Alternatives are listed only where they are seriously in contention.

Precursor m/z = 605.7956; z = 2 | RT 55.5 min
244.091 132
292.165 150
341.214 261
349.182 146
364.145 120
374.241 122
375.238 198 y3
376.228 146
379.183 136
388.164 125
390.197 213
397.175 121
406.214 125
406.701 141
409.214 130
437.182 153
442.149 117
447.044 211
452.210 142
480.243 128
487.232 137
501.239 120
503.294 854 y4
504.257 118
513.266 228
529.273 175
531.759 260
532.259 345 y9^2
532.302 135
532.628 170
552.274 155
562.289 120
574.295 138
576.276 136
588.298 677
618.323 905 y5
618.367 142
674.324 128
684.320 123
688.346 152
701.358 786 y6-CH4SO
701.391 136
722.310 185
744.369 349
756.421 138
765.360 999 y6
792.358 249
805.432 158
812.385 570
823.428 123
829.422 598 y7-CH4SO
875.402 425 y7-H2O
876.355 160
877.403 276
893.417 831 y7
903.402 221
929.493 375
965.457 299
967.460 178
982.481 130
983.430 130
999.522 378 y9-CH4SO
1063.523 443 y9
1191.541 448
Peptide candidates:
  FGLQM(ox)DQLSR - 0.99
Mods: oxidation on M5 | Matched intensity: 40% | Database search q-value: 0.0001 | Protein: Fumarate reductase (osm1, O13755) | Species: Schizosaccharomyces pombe | Order not shown by the fragments: G2-L3, L8-R10

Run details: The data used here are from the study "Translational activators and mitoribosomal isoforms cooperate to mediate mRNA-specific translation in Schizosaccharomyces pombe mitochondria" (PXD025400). The sample material stems from Schizosaccharomyces pombe 927. Anti-cMyc immunoprecipitation from mitochondria (Mg2+), short SDS-PAGE migration, Coomassie staining, in-gel trypsin digestion; nanoElute C18 Aurora column 100 min gradient, timsTOF Pro PASEF DDA, m/z 100-1700. Sample conditions: material: mitochondria; extract: anti-cMyc immunoprecipitate. Enzyme used for proteolysis: trypsin. Spectrometer: timsTOF Pro.